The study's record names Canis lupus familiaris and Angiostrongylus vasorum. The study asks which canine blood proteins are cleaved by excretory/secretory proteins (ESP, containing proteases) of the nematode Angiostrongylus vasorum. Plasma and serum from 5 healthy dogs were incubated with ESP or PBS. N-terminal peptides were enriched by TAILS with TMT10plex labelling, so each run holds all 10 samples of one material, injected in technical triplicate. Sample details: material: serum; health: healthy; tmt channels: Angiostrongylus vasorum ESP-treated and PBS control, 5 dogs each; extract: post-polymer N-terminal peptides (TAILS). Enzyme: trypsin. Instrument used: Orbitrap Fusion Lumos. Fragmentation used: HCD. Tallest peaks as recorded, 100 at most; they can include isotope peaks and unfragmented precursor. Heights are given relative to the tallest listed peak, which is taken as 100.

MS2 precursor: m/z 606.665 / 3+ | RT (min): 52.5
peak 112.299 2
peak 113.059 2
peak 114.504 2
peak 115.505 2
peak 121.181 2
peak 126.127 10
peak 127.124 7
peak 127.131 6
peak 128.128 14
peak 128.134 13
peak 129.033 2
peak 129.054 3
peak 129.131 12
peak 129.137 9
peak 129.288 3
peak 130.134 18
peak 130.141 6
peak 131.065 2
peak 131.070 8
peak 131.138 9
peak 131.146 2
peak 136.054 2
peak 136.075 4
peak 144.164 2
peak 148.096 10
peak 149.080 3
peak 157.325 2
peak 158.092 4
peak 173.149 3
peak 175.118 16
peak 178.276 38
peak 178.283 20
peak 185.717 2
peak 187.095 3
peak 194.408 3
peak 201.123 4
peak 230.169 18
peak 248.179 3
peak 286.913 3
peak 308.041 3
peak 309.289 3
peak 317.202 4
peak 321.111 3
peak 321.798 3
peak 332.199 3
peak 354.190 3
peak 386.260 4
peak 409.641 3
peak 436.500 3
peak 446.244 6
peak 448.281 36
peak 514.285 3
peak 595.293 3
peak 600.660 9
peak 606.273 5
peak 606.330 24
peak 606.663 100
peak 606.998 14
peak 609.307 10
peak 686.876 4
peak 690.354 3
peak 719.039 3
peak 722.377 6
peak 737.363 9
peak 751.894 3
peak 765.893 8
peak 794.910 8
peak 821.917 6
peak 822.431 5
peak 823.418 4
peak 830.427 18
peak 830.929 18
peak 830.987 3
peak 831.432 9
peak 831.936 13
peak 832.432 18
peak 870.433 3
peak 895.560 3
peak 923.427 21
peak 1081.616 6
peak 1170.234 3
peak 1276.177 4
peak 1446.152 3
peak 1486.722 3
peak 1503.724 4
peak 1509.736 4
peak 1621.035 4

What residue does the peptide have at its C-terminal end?
That is arginine (R).

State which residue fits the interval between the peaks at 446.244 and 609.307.
The residue mass of tyrosine (Y) is 163.063, which matches the gap of 163.063.

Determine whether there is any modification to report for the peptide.
Yes, specifically a TMT 6/10/11-plex tag on the N-terminus and a TMT 6/10/11-plex tag on K8.

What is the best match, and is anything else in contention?
1. [TMT6plex]-SEYQADYK[TMT6plex]SLR | 99%

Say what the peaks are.
175.12 [y1], 895.56 [y5], 448.28 [y5^2], 1081.62 [y7], 686.88 [y9^2], 317.20 [b1], 446.24 [b2], 609.31 [b3], 737.36 [b4], 923.43 [b6], 722.38 [b8^2], 765.89 [b9^2], 822.43 [b10^2], 158.09 [y1-NH3], 600.66 [prec-H2O^3], 606.66 [prec^3], 136.08 [immonium Y], 230.17 [intact tag], 126.13 [tag reporter], 127.12 [tag reporter], 127.13 [tag reporter], 128.13 [tag reporter], 128.13 [tag reporter], 129.13 [tag reporter], 129.14 [tag reporter], 130.13 [tag reporter], 130.14 [tag reporter], 131.14 [tag reporter], 131.15 [tag reporter], 607.00 [prec^3 isotope]

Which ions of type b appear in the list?
b1, b2, b3, b4, b6, b8, b9 and b10.

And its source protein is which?
Apolipoprotein B (APOB, A0A8I3S4D1, Canis lupus), residues 1595 to 1605.